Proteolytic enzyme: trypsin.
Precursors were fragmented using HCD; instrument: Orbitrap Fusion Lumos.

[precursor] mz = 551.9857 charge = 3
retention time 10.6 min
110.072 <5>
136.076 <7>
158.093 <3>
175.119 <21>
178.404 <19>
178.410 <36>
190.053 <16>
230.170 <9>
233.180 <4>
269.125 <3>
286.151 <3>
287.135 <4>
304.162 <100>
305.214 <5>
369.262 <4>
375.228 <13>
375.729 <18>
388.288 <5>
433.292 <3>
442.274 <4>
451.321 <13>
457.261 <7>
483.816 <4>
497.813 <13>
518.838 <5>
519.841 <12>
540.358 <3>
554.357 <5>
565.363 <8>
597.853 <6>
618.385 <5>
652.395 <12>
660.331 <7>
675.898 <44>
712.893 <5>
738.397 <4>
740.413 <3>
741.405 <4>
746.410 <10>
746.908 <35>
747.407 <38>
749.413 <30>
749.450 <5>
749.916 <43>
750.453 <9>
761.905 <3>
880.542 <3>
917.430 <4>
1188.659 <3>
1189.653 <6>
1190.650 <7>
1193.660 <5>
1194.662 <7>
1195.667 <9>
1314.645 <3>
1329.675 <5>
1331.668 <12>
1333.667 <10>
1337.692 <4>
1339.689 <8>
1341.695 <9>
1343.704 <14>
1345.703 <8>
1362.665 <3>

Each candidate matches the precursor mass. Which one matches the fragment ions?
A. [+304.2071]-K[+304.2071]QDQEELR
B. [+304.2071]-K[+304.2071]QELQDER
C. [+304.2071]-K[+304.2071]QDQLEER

Candidate B.

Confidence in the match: secure
Annotated peaks: y1-17 at 158.093 | y1 at 175.119 | y2-18 at 286.151 | y2-17 at 287.135 | y2 at 304.162 | tag ion at 305.214 | b1^2 at 369.262 | b2^2 at 433.292 | b3^2 at 497.813 | b4^2 at 554.357 | b5^2 at 618.385 | y5 at 660.331 | b6^2 at 675.898 | b7^2 at 740.413 | y7 at 917.430